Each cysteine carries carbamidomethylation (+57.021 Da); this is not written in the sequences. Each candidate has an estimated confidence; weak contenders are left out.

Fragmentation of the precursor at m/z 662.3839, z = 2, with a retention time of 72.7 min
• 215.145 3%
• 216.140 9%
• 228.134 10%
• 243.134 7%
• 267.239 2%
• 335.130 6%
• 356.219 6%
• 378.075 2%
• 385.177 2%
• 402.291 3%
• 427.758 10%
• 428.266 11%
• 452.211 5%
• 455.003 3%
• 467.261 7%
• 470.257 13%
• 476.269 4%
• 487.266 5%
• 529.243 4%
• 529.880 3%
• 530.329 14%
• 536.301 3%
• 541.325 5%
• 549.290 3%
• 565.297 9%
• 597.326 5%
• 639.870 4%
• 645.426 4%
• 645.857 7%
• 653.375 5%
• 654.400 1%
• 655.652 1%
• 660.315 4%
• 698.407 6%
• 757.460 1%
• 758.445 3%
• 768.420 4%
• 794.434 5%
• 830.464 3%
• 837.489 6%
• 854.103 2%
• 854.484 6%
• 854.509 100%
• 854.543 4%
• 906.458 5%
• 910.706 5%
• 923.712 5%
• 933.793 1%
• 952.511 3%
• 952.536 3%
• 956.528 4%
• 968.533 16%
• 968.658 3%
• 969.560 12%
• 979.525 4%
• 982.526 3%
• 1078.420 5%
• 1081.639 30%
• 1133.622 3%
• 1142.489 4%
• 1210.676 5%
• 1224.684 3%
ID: unknown
Neutral mass: 1322.753 Da

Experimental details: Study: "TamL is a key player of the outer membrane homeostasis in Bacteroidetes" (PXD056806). Source species: Flavobacterium johnsoniae. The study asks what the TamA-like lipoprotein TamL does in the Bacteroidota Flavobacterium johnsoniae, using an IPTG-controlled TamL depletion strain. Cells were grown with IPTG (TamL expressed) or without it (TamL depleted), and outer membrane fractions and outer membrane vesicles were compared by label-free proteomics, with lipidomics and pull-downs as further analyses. Sample details: medium: CYE medium. Proteins were cut into peptides with trypsin. The instrument was timsTOF Pro.